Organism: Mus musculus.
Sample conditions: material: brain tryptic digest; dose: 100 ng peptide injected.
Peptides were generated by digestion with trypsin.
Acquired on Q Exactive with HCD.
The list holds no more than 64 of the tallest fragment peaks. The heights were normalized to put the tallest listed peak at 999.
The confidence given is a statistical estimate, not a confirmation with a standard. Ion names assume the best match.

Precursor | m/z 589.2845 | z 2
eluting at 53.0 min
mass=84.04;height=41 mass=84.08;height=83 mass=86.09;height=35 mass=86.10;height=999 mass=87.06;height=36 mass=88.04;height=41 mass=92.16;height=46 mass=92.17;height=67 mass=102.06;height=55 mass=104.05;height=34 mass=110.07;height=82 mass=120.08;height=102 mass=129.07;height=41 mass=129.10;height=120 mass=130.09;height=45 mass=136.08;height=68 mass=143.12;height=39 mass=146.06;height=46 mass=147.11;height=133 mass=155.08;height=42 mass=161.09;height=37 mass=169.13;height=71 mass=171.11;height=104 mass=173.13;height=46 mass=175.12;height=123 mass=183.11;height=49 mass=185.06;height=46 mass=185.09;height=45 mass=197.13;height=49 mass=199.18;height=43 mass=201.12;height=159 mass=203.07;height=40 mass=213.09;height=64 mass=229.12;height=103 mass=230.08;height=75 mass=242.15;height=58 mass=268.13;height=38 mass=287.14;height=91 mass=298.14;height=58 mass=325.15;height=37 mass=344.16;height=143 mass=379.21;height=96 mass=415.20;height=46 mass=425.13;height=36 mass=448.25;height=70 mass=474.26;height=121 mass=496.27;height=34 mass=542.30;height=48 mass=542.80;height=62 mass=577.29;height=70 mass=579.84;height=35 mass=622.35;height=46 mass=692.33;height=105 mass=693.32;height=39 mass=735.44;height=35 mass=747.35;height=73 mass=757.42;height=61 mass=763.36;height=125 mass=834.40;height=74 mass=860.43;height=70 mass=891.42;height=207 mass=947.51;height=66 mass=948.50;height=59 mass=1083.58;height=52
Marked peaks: 175.12 y1 +R; 448.25 y4 +SSV; 577.29 y5 +E; 692.33 y6 +D; 763.36 y7 +A; 834.40 y8 +A; 891.42 y9 +G; 287.14 b2 +(+42.01)-ML; 344.16 b3 +G; 415.20 b4 +A; 146.06 a1; 129.07 internal-GA; 143.12 internal-LG-CO; 171.11 internal-LG; 242.15 internal-LGA; 84.04 imm(E-H2O); 86.10 imm(L/I); 88.04 imm(D); 102.06 imm(E); 104.05 imm(M)
First choice: (+42.01)-MLGAADESSVR
Estimated probability: 0.99
Competing matches: none
Calculated monoisotopic mass: 1176.5445 Da
Mass error: +8.5 ppm
Bonds covered: 7 of 10
Protein match: Kinesin-like protein KIF21A (Kif21a, Q9QXL2)
Protein positions: 1-11
Organism: Mus musculus
Precursor neutral mass: 1176.554 Da